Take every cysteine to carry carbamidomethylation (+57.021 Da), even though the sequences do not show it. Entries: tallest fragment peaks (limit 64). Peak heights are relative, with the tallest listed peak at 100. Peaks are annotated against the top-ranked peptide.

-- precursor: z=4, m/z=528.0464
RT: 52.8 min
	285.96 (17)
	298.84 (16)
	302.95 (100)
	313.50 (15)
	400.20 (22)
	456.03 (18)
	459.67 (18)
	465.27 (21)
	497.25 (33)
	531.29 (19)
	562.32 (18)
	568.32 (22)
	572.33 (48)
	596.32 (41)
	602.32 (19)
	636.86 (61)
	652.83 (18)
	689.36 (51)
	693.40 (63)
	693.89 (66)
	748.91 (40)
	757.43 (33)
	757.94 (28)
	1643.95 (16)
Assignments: 465.27 is y8^2+, 572.33 is y10^2+ +TL, 636.86 is y11^2+ +E, 693.40 is y12^2+ +L, 757.43 is y13^2+ +Q, 400.20 is b3 +NRE, 497.25 is b4 +P, 596.32 is b5 +V, 748.91 is y13-NH3^2+, 568.32 is a5
Best candidate: NREPVQLETLSIRGNNIR (0.90)
Theoretical neutral mass: 2108.1450 Da
Precursor mass error: +5.4 ppm
Share of listed intensity explained: 48%
From protein: Small nuclear ribonucleoprotein Sm D1 (SNRPD1, P62314)
Residues: 49-66
Species: Homo sapiens
Residues the ladder does not order: N1-E3, T9-L10, S11-R18

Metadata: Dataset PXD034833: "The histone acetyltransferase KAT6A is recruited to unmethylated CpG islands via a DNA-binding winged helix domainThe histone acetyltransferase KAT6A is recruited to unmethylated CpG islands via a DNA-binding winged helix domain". The specimen is from Homo sapiens. Digestion was done with trypsin. Note that the data were acquired on Q Exactive HF with HCD fragmentation.